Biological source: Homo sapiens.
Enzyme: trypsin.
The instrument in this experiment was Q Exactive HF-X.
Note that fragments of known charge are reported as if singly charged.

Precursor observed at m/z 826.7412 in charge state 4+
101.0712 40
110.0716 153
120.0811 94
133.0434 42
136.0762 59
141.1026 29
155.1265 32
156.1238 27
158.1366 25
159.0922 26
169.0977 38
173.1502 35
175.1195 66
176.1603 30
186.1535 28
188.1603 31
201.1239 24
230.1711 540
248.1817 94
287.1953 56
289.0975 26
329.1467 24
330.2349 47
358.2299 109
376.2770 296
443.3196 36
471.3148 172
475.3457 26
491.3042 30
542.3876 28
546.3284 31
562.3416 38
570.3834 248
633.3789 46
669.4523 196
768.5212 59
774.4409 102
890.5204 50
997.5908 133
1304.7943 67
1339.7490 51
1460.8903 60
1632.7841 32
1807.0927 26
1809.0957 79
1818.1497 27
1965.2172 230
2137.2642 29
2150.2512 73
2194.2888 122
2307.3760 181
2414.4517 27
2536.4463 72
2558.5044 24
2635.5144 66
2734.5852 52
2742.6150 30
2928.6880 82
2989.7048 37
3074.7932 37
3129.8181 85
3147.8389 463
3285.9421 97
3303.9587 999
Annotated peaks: 376.2770 y1, 491.3042 y2, 562.3416 y3, 633.3789 y4, 890.5204 y7, 1304.7943 y9, 1460.8903 y11, 1818.1497 y12, 1965.2172 y13, 2137.2642 y15, 2194.2888 y16, 2307.3760 y17, 2536.4463 y19, 2635.5144 y20, 2734.5852 y21, 287.1953 b1, 358.2299 b2, 471.3148 b3, 570.3834 b4, 669.4523 b5, 768.5212 b6, 997.5908 b8, 1339.7490 b12, 2414.4517 b18, 2558.5044 b20, 2742.6150 b22, 2928.6880 b24, 330.2349 a2, 443.3196 a3, 542.3876 a4, 3303.9587 p, 201.1239 SL internal, 329.1467 VND internal, 120.0811 imm(F), 230.1711 whole tag
Rank 1: [TMT6plex]-GALVVVNDLGGDFK[TMT6plex]GVGK[TMT6plex]GSLAADK[TMT6plex], 99%
Mods: a TMT 6/10/11-plex tag on the N-terminus, a TMT 6/10/11-plex tag on K14, a TMT 6/10/11-plex tag on K18 and a TMT 6/10/11-plex tag on K25
Formula: C137[13C]16H255N33[15N]4O42
Calculated mass: 3302.9374 Da
Precursor error: -0.5 ppm
Share of listed intensity explained: 70%
Cleavages seen: 19 of 24
Protein: Peroxisomal multifunctional enzyme type 2 (HSD17B4, P51659)
Protein positions: 33-57
Species: Homo sapiens
Observed mass: 3302.936 Da